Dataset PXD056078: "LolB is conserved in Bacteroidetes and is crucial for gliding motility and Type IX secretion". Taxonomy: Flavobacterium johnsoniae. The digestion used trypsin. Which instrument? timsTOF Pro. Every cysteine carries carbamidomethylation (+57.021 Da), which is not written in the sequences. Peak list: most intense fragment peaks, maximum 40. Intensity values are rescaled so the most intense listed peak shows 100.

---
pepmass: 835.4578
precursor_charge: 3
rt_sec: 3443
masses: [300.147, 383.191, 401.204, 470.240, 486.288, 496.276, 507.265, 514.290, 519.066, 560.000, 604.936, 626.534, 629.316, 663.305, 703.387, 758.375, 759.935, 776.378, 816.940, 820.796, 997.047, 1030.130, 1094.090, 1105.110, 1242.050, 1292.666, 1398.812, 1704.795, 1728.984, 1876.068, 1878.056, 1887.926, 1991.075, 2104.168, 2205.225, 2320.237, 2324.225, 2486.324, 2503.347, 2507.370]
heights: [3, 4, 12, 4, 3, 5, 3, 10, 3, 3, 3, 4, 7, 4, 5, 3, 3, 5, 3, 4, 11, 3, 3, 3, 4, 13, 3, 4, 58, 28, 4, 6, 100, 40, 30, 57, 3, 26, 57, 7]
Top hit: LADTLDFPLLIRPSYVLGGQGMK [0.90]
Modifications: none
Monoisotopic mass: 2503.3509 Da
Error: +0.3 ppm
Matched intensity: 70%
Bond coverage: 9 of 22
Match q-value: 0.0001
Source protein: Carbamoyl-phosphate synthase large subunit (SAMN05444388_10380, A0A1M7DXS4)
Location: 713-735
Order not fixed by the main ion series: L1-A2, P8-L9, R12-K23
Matched peaks: 1292.67 (y12); 703.39 (y13^2); 759.94 (y14^2); 1728.98 (y16); 1876.07 (y17); 1991.08 (y18); 2104.17 (y19); 2205.23 (y20); 2320.24 (y21); 401.20 (b4); 514.29 (b5); 629.32 (b6); 776.38 (b7); 1094.09 (y20-18^2); 383.19 (b4-18); 496.28 (b5-18); 758.38 (b7-18); 1105.11 (b21-18^2)